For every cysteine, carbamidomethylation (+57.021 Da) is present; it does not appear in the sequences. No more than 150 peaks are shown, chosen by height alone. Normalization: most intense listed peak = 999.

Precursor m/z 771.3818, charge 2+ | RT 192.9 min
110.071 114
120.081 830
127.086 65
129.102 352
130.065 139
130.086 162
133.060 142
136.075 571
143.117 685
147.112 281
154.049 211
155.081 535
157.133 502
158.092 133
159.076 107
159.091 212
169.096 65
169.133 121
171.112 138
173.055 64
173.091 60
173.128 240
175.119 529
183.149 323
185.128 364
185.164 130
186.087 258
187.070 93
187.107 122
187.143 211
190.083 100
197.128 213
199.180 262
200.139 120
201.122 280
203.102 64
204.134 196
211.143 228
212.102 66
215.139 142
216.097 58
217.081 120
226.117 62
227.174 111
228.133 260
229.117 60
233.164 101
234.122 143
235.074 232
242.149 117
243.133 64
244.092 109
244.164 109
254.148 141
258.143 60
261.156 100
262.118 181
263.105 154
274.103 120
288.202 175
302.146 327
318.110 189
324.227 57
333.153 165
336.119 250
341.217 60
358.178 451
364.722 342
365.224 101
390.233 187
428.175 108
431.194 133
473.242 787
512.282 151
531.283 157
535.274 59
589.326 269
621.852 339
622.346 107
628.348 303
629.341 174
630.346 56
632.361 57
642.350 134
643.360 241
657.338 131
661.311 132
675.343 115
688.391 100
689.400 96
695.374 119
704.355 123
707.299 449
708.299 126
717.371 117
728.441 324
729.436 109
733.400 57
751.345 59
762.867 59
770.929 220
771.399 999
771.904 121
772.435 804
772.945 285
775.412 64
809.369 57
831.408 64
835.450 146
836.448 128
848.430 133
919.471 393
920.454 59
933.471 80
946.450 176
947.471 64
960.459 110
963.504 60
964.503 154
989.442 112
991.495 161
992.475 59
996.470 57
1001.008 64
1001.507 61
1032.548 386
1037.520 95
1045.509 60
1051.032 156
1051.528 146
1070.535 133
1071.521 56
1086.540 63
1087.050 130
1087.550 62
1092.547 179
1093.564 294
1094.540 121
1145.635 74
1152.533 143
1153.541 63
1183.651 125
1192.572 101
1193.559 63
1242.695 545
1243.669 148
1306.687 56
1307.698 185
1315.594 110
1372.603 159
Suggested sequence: SM[Oxidation]TIEQ[Deamidated]FVAQSVGK
Chance of being right: 0.99
Mods: oxidation on M2 and deamidation on Q6
Formula: C66H108N16O24S
Theoretical neutral mass: 1540.7443 Da
Error: +3.1 ppm
Bonds covered: 10 of 13
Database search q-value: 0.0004
Precursor neutral mass: 1540.749 Da
Interpreted peaks: 147.11 = y1+ | 204.13 = y2+ | 390.23 = y4+ | 589.33 = y6+ | 688.39 = y7+ | 835.45 = y8+ | 964.50 = y9+ | 1093.56 = y10+ | 1307.70 = y12+ | 235.07 = b2+ | 336.12 = b3+ | 707.30 = b6+ | 1152.53 = b10+ | 129.10 = y1-H2O+ | 130.09 = y1-NH3+ | 187.11 = y2-NH3+ | 947.47 = y9-NH3+ | 318.11 = b3-H2O+ | 431.19 = b4-H2O+ | 960.46 = b9-CH4SO+ | 762.87 = parent-NH3++ | 120.08 = imm(F) | 708.30 = b6+ M+1 | 836.45 = y8+ M+1 | 1153.54 = b10+ M+1

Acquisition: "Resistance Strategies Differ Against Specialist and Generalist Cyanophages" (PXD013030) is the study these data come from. Experimental condition: organism: Synechococcus; treatment: cyanophage infection. Proteolysis was carried out with trypsin. For these measurements the instrument was Q Exactive and fragmentation was done by HCD.